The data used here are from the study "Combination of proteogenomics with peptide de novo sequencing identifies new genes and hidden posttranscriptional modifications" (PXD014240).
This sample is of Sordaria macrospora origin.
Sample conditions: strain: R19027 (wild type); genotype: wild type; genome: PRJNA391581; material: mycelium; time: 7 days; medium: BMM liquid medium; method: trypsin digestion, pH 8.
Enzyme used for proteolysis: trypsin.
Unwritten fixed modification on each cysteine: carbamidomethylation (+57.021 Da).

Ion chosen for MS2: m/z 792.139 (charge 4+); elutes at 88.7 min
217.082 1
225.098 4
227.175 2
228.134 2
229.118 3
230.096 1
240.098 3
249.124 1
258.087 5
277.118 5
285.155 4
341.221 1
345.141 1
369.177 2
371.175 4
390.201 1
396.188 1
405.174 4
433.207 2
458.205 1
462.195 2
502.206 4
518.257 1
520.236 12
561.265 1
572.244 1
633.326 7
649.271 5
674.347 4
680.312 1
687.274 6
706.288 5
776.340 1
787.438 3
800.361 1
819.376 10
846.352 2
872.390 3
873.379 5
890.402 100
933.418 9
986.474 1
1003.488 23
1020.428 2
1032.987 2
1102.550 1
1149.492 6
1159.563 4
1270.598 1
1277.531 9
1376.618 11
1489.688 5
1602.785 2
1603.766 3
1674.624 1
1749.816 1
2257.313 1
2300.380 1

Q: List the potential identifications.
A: SHNYFGLNSEQVIIFEQGVLPCISNDGK
Posterior probability: 0.99
Not ruled out: none close

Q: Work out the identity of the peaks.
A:
- y(4), 433.21
- y(5), 520.24
- y(6), 633.33
- y(8), 890.40
- y(9), 1003.49
- y(10), 1102.55
- y(11), 1159.56
- b(2), 225.10
- b(4), 502.21
- b(5), 649.27
- b(6), 706.29
- b(7), 819.38
- b(8), 933.42
- b(10), 1149.49
- b(11), 1277.53
- b(12), 1376.62
- b(13), 1489.69
- b(14), 1602.79
- y(8)-H2O, 872.39
- y(8)-NH3, 873.38
- y(9)-NH3, 986.47
- y(12)-NH3, 1270.60
- b(6)-NH3++, 345.14
- b(8)-H2O++, 458.21
- b(12)-NH3++, 680.31
- int SE, 217.08
- int II, 227.18
- int LN, 228.13
- int PC-CO, 230.10
- int FE-CO, 249.12
- int PC, 258.09
- int FE, 277.12
- int GLN, 285.16
- int LPC, 371.18
- int IFE, 390.20
- int FEQ, 405.17
- int FEQG, 462.20
- int IFEQ, 518.26
- int PCISN, 572.24
- int PCISND, 687.27

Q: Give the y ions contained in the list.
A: y4, y5, y6, y8, y9, y10 and y11.

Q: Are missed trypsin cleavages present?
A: It has none.

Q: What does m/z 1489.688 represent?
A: What appears at m/z 1489.688 is b(13), namely the first 13 residues (SHNYFGLNSEQVI), charge 1+.